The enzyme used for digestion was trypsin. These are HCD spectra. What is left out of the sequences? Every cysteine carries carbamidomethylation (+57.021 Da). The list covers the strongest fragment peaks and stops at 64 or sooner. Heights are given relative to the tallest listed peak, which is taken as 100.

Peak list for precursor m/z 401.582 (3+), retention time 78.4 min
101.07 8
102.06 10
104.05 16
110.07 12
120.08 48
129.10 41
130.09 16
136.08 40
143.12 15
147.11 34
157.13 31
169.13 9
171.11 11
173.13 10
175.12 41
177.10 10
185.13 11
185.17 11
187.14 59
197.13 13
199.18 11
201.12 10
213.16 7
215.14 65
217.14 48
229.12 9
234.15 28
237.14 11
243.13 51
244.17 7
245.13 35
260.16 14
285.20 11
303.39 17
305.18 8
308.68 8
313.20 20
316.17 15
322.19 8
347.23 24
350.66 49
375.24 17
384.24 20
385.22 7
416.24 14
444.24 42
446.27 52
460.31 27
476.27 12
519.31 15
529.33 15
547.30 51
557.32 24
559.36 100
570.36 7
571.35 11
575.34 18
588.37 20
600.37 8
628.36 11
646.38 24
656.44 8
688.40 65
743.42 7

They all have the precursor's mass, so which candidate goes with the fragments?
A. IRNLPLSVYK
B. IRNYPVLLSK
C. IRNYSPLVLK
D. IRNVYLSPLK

B, sequence IRNYPVLLSK. Matches (b and y ions) = 3 for A, 8 for B, 5 for C and 3 for D.

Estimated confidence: 99%
Identified fragments:
147.11 → y1
234.15 → y2
347.23 → y3
460.31 → y4
656.44 → y6
384.24 → b3
547.30 → b4
743.42 → b6
129.10 → y1-H2O
130.09 → y1-NH3
519.31 → a4
136.08 → imm. Y